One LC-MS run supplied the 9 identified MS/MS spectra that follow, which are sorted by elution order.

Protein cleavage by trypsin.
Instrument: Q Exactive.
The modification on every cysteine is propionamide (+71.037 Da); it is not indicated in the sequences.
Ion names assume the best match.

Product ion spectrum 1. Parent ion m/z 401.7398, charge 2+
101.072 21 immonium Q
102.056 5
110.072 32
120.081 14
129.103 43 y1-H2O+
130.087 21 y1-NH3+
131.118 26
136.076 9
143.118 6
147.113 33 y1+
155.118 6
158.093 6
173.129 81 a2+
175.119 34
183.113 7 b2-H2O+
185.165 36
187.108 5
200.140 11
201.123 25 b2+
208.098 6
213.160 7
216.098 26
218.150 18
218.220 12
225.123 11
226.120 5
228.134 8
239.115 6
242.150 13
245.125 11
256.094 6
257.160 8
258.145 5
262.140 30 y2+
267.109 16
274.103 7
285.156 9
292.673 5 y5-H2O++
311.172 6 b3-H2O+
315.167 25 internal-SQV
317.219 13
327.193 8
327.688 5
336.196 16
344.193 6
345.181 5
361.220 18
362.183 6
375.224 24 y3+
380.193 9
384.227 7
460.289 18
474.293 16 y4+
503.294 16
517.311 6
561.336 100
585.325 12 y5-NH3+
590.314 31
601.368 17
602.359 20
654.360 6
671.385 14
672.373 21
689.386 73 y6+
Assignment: LSQVIDK [almost certain]
Mods: none
Precursor error: +6.8 ppm
Explained intensity: 37%

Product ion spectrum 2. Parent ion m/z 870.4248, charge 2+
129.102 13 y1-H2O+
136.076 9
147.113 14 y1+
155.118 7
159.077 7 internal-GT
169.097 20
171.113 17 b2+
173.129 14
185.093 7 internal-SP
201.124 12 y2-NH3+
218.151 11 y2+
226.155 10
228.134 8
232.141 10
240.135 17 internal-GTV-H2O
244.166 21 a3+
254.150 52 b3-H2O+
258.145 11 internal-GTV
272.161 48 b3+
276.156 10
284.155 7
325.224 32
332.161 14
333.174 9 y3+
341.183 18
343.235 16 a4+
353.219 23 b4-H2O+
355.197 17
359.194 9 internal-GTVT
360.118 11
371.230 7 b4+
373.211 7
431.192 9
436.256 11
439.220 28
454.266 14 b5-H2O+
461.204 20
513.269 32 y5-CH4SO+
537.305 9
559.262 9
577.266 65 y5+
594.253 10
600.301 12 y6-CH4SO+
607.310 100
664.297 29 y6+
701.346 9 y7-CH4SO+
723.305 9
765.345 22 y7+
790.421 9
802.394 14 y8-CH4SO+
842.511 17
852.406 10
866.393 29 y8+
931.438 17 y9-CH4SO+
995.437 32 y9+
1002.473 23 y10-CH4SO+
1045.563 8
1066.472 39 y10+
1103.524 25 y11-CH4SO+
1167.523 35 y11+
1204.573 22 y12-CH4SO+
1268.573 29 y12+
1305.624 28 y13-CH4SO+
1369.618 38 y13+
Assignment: IGTVTTTAETTSPM(+15.99)DAK [almost certain]
Mods: oxidation on M14
Precursor error: +3.2 ppm
Explained intensity: 65%

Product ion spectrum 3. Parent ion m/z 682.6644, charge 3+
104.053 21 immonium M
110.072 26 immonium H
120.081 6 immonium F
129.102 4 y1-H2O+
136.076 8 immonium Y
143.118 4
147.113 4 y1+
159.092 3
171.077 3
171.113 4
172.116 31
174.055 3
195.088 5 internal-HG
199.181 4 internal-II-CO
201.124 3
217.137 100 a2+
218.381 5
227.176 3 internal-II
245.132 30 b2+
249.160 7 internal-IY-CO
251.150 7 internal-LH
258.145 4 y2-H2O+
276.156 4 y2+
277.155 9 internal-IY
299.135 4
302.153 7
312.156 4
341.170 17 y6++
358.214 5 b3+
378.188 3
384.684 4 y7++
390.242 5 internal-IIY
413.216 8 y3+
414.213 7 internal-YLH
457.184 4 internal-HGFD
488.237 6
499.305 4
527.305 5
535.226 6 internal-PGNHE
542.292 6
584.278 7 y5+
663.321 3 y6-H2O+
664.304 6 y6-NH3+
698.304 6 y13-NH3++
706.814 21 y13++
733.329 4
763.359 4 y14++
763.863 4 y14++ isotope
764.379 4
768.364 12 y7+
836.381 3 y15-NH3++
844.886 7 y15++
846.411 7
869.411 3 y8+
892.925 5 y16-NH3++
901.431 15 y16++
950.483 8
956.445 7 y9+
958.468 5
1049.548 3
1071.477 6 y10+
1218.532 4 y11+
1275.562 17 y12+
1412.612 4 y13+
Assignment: MIIYLHGFDSTSPGNHEK [almost certain]
Mods: none
Precursor error: +1.8 ppm
Explained intensity: 77%

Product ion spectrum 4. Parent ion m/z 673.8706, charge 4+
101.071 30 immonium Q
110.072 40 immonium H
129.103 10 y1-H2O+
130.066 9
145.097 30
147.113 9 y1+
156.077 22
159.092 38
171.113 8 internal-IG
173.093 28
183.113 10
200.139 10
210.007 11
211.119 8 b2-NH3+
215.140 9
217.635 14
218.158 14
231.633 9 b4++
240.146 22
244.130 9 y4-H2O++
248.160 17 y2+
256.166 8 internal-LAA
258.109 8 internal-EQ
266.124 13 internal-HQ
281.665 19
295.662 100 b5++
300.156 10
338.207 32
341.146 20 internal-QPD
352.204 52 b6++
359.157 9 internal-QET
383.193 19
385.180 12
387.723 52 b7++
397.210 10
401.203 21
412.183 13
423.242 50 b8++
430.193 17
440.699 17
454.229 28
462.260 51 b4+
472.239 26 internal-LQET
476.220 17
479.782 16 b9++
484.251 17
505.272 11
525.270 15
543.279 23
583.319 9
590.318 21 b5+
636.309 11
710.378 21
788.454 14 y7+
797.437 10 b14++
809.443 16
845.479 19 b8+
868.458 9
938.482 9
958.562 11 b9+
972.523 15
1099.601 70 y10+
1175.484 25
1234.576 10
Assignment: ARPHQLAAIIEQHQPDVIGLQETK [highly likely]
Mods: none
Precursor error: +2.8 ppm
Explained intensity: 53%

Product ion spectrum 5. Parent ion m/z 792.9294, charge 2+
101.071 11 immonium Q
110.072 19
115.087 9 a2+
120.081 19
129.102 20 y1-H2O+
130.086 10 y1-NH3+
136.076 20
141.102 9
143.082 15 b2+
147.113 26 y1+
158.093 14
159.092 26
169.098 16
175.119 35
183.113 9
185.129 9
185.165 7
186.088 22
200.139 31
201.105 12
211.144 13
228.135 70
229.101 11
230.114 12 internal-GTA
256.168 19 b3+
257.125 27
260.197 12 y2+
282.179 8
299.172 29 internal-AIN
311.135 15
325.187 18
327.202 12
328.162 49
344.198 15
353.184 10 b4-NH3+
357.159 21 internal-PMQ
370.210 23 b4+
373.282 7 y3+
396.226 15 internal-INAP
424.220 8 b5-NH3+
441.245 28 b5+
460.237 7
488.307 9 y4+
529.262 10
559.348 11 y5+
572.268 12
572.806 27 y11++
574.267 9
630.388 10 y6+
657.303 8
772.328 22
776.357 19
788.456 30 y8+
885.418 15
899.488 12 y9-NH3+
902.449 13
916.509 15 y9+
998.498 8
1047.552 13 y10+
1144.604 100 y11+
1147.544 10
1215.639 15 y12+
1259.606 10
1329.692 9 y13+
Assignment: AAINAPMQGTAADIIK [almost certain]
Mods: none
Precursor error: +6.4 ppm
Explained intensity: 46%

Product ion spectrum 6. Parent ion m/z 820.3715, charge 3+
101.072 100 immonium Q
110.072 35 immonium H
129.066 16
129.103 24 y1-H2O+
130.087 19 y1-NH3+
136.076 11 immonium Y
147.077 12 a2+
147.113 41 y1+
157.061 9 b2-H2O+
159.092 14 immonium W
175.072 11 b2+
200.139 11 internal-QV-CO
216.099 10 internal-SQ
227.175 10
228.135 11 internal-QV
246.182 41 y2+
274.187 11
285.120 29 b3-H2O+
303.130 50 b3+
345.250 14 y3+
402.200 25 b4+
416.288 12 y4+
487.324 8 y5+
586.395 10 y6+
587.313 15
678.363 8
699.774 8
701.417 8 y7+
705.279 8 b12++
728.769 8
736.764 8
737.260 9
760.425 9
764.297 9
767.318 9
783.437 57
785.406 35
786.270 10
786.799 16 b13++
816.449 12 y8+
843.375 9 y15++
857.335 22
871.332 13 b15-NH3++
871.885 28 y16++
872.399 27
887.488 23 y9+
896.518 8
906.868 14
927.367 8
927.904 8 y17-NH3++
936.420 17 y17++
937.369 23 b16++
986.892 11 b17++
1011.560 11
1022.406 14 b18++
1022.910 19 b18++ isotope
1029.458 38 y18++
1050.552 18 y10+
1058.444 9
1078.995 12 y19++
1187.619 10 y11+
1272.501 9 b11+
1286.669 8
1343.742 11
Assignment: SSQVWEGHDMDHYADDVAAVVK [almost certain]
Mods: none
Precursor error: +2.7 ppm
Explained intensity: 70%

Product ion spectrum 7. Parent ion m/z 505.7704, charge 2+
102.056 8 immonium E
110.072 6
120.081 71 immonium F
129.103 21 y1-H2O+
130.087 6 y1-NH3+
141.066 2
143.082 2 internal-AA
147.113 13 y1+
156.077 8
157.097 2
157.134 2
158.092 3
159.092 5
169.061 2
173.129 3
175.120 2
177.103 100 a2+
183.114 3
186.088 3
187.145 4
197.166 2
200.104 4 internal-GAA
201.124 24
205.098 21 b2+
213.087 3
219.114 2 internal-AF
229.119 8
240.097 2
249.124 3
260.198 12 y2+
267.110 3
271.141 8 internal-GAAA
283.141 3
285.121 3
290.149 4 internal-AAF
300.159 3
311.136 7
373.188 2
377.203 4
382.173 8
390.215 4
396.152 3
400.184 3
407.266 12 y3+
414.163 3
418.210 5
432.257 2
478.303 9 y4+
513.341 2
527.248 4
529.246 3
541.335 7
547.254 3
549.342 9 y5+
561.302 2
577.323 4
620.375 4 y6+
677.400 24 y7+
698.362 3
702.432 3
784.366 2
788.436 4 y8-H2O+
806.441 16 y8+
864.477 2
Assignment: GFEGAAAFLK [almost certain]
Mods: none
Precursor error: +2.9 ppm
Explained intensity: 66%

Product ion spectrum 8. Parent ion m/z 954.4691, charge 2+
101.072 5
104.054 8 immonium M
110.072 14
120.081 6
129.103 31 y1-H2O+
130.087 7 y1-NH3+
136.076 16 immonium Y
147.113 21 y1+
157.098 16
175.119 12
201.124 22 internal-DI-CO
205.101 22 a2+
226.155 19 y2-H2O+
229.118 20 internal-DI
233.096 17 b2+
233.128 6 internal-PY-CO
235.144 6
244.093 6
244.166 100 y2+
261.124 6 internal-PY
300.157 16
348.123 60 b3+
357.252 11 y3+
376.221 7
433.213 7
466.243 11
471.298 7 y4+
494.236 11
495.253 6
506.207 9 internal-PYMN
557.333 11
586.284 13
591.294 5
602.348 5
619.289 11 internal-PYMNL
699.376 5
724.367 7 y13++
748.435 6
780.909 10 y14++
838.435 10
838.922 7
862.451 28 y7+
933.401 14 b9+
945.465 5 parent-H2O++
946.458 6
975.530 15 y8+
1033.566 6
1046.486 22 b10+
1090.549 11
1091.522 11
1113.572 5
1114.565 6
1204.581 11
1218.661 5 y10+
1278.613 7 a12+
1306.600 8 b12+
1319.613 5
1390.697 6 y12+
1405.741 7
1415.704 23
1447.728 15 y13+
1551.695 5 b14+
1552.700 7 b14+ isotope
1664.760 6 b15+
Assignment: TMDIGGDKDLPYMNLPK [almost certain]
Mods: none
Precursor error: +3.5 ppm
Explained intensity: 67%

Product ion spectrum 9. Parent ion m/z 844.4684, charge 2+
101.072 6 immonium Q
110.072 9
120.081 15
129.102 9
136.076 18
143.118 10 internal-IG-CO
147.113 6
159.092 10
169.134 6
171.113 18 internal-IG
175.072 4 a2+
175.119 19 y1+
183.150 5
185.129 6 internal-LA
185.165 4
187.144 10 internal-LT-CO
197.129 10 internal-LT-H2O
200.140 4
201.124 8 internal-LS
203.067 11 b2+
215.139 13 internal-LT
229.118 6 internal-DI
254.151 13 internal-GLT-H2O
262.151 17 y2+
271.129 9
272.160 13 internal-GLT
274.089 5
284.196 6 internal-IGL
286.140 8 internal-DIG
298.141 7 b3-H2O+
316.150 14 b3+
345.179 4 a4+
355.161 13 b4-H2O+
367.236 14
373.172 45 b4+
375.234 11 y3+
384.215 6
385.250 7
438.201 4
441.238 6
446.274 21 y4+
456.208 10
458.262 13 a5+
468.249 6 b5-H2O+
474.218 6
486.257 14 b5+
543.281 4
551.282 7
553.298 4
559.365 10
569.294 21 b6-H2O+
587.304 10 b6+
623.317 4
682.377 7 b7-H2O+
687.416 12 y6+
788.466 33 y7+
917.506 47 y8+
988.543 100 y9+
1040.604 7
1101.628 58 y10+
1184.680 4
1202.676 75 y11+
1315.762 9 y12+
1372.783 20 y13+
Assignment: SDIGLTLAETQIALSR [almost certain]
Mods: none
Precursor error: +4.2 ppm
Explained intensity: 79%